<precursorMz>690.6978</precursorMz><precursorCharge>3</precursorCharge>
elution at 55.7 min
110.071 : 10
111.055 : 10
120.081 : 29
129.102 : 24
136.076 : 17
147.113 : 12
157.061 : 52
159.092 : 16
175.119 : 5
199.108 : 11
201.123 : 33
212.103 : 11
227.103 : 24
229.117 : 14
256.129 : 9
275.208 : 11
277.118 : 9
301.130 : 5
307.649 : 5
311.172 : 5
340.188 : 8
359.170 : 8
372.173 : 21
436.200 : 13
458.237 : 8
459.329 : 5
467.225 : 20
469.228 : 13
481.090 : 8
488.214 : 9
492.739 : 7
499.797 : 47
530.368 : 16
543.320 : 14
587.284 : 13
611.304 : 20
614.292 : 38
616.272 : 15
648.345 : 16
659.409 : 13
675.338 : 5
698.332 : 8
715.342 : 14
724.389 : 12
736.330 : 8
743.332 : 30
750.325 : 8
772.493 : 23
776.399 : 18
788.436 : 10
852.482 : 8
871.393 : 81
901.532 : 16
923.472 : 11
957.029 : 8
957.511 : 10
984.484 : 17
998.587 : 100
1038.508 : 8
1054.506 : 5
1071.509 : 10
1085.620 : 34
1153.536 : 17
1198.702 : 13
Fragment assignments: y1+ (147.113), y2+ (275.208), y4+ (459.329), y5+ (530.368), y6+ (659.409), y7+ (772.493), y8+ (901.532), y9+ (998.587), y9++ (499.797), y10+ (1085.620), y11+ (1198.702), y17++ (957.029), y1-H2O+ (129.102), a2+ (229.117), internal-VPN (311.172), internal-PEL (340.188), internal-PNF (359.170), internal-VPNF (458.237), internal-PELE (469.228), internal-PNFE (488.214), internal-PELEAA (611.304), internal-PNFEQ (616.272), Imm-F (120.081)
Proposed peptide: [Acetyl]-DVPNFEQLSPELEAALKK, 0.99
Modified residues: acetylation on the N-terminus
Formula: C93H148N22O31
Monoisotopic mass: 2069.0681 Da
Error: +1.7 ppm
Matched intensity: 41%
Protein: Patatin-like phospholipase domain-containing protein 5 (PNPLA5, Q7Z6Z6)
Protein positions: 303-320
Species: Homo sapiens
Measured neutral mass: 2069.072 Da
Residues whose order the peaks leave open: V2-Q7, A15-L16

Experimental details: Biological source: Homo sapiens. Digestion: trypsin. The data were collected using HCD fragmentation.